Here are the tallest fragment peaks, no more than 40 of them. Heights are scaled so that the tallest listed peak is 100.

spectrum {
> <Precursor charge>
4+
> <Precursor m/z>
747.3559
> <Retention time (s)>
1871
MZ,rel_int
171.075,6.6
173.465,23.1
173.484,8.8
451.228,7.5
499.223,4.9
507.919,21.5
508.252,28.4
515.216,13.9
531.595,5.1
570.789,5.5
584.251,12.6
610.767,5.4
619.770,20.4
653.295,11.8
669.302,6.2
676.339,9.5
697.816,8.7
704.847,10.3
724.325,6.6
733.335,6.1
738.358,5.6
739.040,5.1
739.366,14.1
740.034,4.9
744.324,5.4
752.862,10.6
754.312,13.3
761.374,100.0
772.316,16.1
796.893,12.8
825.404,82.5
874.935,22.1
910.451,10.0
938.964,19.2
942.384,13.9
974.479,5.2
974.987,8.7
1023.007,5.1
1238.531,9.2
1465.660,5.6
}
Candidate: GDRGEP[Oxidation]GSP[Oxidation]GPAGAVGAP[Oxidation]GPNGPSGAVGRP[Oxidation]GNR (prob. 35%)
Fragment assignments: {"y12++": 570.789, "y14++": 676.339, "y14+++": 451.228, "y15++": 704.847, "y16++": 761.374, "y16+++": 507.919, "y17++": 796.893, "y17+++": 531.595, "y18++": 825.404, "y19++": 874.935, "y20++": 910.451, "y21++": 938.964, "y22++": 974.479, "y23++": 1023.007, "b5": 515.216, "b8": 772.316, "b10": 942.384, "b13++": 584.251, "b14": 1238.531, "b14++": 619.770, "b15++": 669.302, "b16++": 697.816, "b17": 1465.660, "b17++": 733.335, "y16-NH3++": 752.862, "b8-H2O": 754.312, "b14-H2O++": 610.767, "b17-H2O++": 724.325, "a8": 744.324, "int(P[Oxidation]G)": 171.075, "y16+++ iso1": 508.252, "y22++ iso1": 974.987}

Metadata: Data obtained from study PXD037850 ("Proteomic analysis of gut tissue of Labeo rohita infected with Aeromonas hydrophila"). The sample analysed here came from Labeo rohita. Conditions of this sample: material: intestine tissue; treatment: vehicle (PBS injection); time: 48 hours post infection. Cleaved with trypsin. Instrument: Orbitrap Fusion (fragmentation by HCD).